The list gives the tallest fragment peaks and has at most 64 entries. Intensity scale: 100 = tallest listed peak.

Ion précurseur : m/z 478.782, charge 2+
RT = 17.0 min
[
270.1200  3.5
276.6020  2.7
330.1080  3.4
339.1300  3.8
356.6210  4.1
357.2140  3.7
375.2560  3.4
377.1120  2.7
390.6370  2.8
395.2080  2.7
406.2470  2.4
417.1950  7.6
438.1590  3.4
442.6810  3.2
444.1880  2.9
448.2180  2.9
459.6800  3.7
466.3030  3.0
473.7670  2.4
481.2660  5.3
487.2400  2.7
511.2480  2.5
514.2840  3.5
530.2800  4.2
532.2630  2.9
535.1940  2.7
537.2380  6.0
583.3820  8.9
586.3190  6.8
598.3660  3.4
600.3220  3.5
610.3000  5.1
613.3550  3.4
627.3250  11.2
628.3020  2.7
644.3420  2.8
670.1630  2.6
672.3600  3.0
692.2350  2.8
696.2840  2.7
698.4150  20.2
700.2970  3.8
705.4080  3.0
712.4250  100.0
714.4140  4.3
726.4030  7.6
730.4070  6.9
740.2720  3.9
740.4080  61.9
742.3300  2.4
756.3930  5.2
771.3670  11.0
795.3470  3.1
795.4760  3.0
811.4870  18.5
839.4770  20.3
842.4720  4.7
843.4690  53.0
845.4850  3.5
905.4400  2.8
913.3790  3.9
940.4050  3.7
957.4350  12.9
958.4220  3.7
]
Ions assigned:
- y_6, 712.4250
- b_6, 740.4080
- y_7, 843.4690
- b_7, 839.4770
- b_5, 627.3250
- y_5, 583.3820
- b_5-NH3, 610.3000
- b_4, 530.2800
Sequence: LMERPIVV
Confidence in the match: confident, 99%
Modified residues: none; Molecular formula: C43H77N11O11S; Calculated mass: 955.5525 Da; Intensity explained: 51%; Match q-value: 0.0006; Neutral mass: 955.549 Da; Order not shown by the fragments: none

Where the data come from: Enzyme: trypsin. MS used: timsTOF Pro.